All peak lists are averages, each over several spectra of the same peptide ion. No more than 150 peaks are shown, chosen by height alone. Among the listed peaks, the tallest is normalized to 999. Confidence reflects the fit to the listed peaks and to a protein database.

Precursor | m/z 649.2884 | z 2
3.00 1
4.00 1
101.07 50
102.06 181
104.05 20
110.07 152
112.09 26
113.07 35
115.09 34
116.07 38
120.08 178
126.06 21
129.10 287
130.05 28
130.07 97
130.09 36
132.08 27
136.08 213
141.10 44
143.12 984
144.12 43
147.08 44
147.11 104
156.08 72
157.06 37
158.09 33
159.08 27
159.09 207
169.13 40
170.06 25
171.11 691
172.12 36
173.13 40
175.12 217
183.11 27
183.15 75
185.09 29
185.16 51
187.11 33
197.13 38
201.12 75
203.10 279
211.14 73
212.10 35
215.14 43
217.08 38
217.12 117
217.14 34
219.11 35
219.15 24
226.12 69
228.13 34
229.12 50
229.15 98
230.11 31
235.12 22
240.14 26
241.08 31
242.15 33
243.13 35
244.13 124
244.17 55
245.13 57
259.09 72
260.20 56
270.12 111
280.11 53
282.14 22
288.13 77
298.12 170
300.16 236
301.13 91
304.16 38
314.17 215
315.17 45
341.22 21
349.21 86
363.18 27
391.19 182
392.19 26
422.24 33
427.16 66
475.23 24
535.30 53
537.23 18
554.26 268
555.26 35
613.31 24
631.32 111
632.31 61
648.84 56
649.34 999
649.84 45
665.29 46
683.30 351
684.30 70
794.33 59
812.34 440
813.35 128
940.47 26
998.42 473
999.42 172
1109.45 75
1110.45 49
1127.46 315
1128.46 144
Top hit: AVEWEEYSER, 99%
Calculated mass: 1296.5622 Da | Share of listed intensity explained: 53% | Cleavages seen: 8 of 9 | Organism: Escherichia coli
Ion assignments: 175.12 is y1; 304.16 is y2; 391.19 is y3; 554.26 is y4; 683.30 is y5; 812.34 is y6; 998.42 is y7; 1127.46 is y8; 171.11 is b2; 300.16 is b3; 158.09 is y1-17; 537.23 is y4-17; 665.29 is y5-18; 794.33 is y6-18; 1109.45 is y8-18; 282.14 is b3-18; 143.12 is a2; 201.12 is internal VE-28; 217.08 is internal SE; 229.12 is internal VE; 241.08 is internal EE-18; 259.09 is internal EE; 102.06 is imm(E); 112.09 is imm(R-17); 136.08 is imm(Y); 159.09 is imm(W); 144.12 is a2 isotope; 172.12 is b2 isotope; 392.19 is y3 isotope; 555.26 is y4 isotope; 684.30 is y5 isotope; 813.35 is y6 isotope; 999.42 is y7 isotope; 1110.45 is y8-18 isotope; 1128.46 is y8 isotope

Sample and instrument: Organism of origin: Escherichia coli. Fragmented using HCD.